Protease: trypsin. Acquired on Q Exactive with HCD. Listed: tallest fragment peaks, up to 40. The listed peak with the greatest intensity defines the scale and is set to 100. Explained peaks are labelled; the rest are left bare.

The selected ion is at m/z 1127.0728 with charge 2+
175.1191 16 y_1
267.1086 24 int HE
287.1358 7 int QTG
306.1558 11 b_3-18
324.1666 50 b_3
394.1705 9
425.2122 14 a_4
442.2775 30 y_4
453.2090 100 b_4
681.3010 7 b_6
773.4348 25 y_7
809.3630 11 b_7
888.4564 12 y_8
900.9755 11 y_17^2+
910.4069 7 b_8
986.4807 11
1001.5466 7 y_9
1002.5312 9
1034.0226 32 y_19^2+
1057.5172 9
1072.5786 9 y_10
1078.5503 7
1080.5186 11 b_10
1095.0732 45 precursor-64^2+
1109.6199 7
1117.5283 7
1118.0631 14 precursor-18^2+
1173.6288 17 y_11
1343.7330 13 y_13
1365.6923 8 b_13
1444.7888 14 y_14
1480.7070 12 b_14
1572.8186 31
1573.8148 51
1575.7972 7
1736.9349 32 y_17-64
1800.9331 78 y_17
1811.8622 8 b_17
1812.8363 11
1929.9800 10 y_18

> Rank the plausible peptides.
SVHEPMQTGITAIDAM(ox)IPIGR
Conf.: very high

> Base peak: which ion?
m/z: 453.2090 | Ion: b_4 | Description: the first 4 residues (SVHE), charge 1+